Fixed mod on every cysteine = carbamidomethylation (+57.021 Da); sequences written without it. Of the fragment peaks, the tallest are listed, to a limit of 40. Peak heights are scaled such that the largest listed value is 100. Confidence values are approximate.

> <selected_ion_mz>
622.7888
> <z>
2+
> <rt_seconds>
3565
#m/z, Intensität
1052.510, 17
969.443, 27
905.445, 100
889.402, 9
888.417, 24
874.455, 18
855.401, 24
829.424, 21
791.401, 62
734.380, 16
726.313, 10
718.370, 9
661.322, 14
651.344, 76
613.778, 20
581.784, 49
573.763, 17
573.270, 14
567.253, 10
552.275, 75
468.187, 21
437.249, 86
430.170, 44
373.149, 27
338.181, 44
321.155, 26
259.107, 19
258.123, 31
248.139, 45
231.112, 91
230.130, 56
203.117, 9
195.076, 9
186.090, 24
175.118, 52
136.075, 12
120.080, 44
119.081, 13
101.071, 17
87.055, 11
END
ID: QFNGM[+15.9949]VDVYR
Chance of being right: 0.99
Molecular formula: C54H81N15O17S
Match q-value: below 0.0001
Neutral mass: 1243.563 Da
Order taken from the database: Q1-F2, G4-M5
Peak identities:
87.055 immonium N
101.071 a1+
120.080 immonium F
136.075 immonium Y
175.118 y1+
248.139 a2+
258.123 b2-H2O+
259.107 b2-NH3+
321.155 y2-NH3+
338.181 y2+
373.149 b3-NH3+
430.170 b4-NH3+
437.249 y3+
552.275 y4+
613.778 p-H2O++
651.344 y5+
734.380 y6-CH4SO+
791.401 y7-CH4SO+
855.401 y7+
905.445 y8-CH4SO+
969.443 y8+
1052.510 y9-CH4SO+

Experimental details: The specimen is from Mytilus edulis. Conditions of this sample: material: digestive gland mitochondria; extract: phosphoprotein enrichment; treatment: normoxic control. The peptides come from proteins digested with trypsin. MS/MS acquired on Q Exactive.